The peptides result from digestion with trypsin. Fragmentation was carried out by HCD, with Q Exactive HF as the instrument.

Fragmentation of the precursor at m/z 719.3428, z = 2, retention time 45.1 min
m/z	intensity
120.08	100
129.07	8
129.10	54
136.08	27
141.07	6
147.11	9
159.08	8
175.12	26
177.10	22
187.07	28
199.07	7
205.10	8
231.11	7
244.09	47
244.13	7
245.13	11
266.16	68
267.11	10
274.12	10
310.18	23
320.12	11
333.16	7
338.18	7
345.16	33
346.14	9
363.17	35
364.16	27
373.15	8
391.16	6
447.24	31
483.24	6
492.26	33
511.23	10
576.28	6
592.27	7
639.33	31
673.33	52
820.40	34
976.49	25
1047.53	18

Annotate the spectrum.
y2: 310.18
y3: 447.24
y4: 576.28
y5: 673.33
y6: 820.40
y8: 976.49
y9: 1047.53
b2: 187.07
b3: 244.09
b4: 391.16
b4-H2O: 373.15
a2: 159.08
a4: 363.17
internal-AG: 129.07
internal-GF-CO: 177.10
internal-GF: 205.10
internal-FP: 245.13
internal-HK: 266.16
internal-EH: 267.11
internal-DGF: 320.12
internal-GFAG: 333.16
internal-PEH: 364.16
internal-PEHK: 492.26
internal-FPEH: 511.23
immonium F: 120.08
immonium Y: 136.08

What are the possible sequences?
ADGFAGVFPEHKY (very strong)

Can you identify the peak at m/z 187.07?
m/z 187.07 is labelled b2, which refers to the first 2 residues (AD), charge 1+.

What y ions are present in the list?
y2, y3, y4, y5, y6, y8 and y9.